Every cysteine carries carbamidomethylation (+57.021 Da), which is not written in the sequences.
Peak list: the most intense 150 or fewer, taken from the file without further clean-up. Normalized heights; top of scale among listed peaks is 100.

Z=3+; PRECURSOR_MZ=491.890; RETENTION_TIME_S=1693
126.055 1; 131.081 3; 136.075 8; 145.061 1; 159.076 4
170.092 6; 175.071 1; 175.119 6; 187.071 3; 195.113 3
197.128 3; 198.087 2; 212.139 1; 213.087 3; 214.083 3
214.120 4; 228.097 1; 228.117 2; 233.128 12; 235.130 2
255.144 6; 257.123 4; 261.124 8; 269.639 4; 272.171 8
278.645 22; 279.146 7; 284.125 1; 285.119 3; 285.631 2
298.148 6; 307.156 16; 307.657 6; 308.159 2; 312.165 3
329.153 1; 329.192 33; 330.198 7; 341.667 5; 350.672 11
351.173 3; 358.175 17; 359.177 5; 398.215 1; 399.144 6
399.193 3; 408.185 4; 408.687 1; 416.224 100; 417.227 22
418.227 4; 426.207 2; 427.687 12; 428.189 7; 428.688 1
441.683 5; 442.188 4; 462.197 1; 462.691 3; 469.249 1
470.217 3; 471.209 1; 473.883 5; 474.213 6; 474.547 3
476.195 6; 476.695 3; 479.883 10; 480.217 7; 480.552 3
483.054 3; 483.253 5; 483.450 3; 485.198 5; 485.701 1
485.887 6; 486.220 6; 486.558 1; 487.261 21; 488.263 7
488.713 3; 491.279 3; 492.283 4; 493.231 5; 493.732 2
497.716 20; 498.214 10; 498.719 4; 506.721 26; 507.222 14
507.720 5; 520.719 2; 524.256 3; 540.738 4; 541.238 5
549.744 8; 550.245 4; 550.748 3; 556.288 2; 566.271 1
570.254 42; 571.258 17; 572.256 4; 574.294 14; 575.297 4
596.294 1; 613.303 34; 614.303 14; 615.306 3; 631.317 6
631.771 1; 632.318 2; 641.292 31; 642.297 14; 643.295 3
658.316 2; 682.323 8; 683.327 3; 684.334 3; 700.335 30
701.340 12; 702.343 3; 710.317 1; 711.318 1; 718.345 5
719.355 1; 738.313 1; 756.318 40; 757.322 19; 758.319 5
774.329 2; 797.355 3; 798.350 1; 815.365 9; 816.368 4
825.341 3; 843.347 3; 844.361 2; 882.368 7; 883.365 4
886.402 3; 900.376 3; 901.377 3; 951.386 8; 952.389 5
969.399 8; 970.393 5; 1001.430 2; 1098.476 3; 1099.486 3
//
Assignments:
- 175.119: y1 +R
- 272.171: y2 +P
- 329.192: y3 +G
- 416.224: y4 +S
- 487.261: y5 +A
- 574.294: y6 +S
- 631.317: y7 +G
- 718.345: y8 +S
- 195.113: b2 +PP
- 358.175: b3 +Y
- 570.254: b5 +PD
- 641.292: b6 +A
- 756.318: b7 +D
- 843.347: b8 +S
- 900.376: b9 +G
- 255.144: y2-NH3
- 312.165: y3-NH3
- 398.215: y4-H2O
- 469.249: y5-H2O
- 235.130: y5-H2O++
- 556.288: y6-H2O
- 278.645: y6-H2O++
- 613.303: y7-H2O
- 307.156: y7-H2O++
- 700.335: y8-H2O
- 350.672: y8-H2O++
- 815.365: y9-H2O
- 408.185: y9-H2O++
- 886.402: y10-H2O
- 1001.430: y11-H2O
- 1098.476: y12-H2O
- 549.744: y12-H2O++
- 631.771: y13-NH3++
- 738.313: b7-H2O
- 825.341: b8-H2O
- 882.368: b9-H2O
- 969.399: b10-H2O
- 485.887: p-H2O+++
- 486.220: p-NH3+++
- 131.081: internal SA-CO
- 145.061: internal SG
- 159.076: internal SA
- 187.071: internal DA
- 213.087: internal PD
- 233.128: internal PY-CO
- 261.124: internal PY
- 284.125: internal PDA
- 136.075: Y immonium
- 279.146: y6-H2O++ M+1
- 307.657: y7-H2O++ M+1
- 308.159: y7-H2O++ M+2
- 330.198: y3 M+1
- 351.173: y8-H2O++ M+1
- 359.177: b3 M+1
- 408.687: y9-H2O++ M+1
- 417.227: y4 M+1
- 418.227: y4 M+2
- 486.558: p-NH3+++ M+1
- 488.263: y5 M+1
- 550.245: y12-H2O++ M+1
- 550.748: y12-H2O++ M+2
- 571.258: b5 M+1
- 572.256: b5 M+2
- 575.297: y6 M+1
- 614.303: y7-H2O M+1
- 615.306: y7-H2O M+2
- 632.318: y7 M+1
- 642.297: b6 M+1
- 643.295: b6 M+2
- 701.340: y8-H2O M+1
- 702.343: y8-H2O M+2
- 719.355: y8 M+1
- 757.322: b7 M+1
- 758.319: b7 M+2
- 816.368: y9-H2O M+1
- 883.365: b9-H2O M+1
- 901.377: b9 M+1
- 1099.486: y12-H2O M+1
Ranked matches:
* PPYPDADSGSASGPR (99%)
Modifications: none; Matched intensity: 71%; Backbone bonds with an ion: 12 of 14; From protein: Interleukin-12 receptor subunit beta-1 (IL12RB1, P42701); Protein positions: 34-48; Species: Homo sapiens; Precursor neutral mass: 1472.648 Da; Stretches of unproven order: P4-D5

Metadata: Taxon: Homo sapiens. Note that fragmentation was by HCD.